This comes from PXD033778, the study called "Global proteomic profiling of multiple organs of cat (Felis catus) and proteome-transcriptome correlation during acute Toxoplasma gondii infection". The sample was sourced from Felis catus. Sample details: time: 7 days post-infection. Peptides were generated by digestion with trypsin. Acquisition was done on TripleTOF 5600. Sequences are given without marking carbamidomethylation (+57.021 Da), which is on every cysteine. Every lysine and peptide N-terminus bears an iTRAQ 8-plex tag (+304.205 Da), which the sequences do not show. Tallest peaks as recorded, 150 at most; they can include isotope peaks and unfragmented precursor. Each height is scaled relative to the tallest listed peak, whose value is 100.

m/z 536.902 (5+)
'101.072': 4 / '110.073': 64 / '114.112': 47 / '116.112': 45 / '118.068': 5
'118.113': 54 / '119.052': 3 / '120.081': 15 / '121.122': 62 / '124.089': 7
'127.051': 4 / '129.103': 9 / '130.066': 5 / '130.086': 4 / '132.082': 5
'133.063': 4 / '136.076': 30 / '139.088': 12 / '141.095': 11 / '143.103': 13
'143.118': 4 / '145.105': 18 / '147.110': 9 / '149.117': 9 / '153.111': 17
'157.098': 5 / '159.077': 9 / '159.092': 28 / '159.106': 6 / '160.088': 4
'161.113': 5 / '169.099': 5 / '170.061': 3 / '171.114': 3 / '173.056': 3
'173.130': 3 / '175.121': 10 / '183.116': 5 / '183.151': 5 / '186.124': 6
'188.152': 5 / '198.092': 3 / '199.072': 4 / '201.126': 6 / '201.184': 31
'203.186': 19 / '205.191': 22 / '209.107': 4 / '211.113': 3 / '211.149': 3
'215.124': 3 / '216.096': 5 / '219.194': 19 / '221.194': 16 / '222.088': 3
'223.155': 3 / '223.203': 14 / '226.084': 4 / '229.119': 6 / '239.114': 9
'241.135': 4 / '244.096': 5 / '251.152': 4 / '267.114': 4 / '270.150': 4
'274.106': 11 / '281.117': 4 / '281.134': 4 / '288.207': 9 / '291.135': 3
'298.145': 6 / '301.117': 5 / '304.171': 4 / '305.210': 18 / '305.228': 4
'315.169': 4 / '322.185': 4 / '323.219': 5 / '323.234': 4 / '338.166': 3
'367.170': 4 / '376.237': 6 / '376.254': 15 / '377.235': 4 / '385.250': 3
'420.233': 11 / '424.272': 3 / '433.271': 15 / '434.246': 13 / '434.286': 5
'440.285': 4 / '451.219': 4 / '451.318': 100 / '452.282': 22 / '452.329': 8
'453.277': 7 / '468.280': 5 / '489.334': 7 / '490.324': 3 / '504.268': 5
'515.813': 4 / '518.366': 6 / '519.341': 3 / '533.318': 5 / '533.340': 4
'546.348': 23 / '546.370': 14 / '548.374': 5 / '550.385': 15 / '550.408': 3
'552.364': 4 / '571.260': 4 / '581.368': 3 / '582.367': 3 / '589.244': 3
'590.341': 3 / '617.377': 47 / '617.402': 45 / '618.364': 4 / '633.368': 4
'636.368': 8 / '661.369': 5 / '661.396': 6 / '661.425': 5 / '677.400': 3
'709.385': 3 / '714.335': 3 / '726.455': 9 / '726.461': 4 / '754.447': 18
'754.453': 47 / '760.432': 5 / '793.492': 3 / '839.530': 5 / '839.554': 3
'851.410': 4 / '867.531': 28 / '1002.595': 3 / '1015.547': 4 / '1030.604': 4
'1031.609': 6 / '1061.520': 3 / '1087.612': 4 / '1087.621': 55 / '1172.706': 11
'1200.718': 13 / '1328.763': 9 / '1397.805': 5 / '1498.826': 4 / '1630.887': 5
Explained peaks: 451.32 -> y1, 550.39 -> y2, 376.25 -> b1, 433.27 -> b2, 546.35 -> b3, 617.40 -> b4, 754.45 -> b5, 867.53 -> b6, 1030.60 -> b7, 1087.62 -> b8, 1200.72 -> b9, 636.37 -> b10++, 1328.76 -> b11, 1630.89 -> b14, 434.29 -> y1-NH3, 661.43 -> y3-NH3, 1397.81 -> b12-H2O, 1498.83 -> b13-H2O, 518.37 -> a3, 726.46 -> a5, 1172.71 -> a9, 143.12 -> int(GI-CO), 159.08 -> int(TG), 171.11 -> int(GI), 173.06 -> int(GD), 216.10 -> int(TN), 223.16 -> int(HL-CO), 251.15 -> int(HL), 301.12 -> int(GDQ), 315.17 -> int(TNV), 322.19 -> int(IAH), 101.07 -> Q immonium, 110.07 -> H immonium, 136.08 -> Y immonium, 114.11 -> tag reporter, 116.11 -> tag reporter, 118.11 -> tag reporter, 121.12 -> tag reporter
Matches:
#1 AGIAHLYGIAGSTNVTGDQVK, confident, 98%
Monoisotopic mass: 2679.4805 Da
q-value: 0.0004
From protein: Fructose-1,6-bisphosphatase 1 (FBP1, A0ABI7WF20)
Organism: Felis catus
Precursor neutral mass: 2679.474 Da
Stretches of unproven order: S12-N14, V15-Q19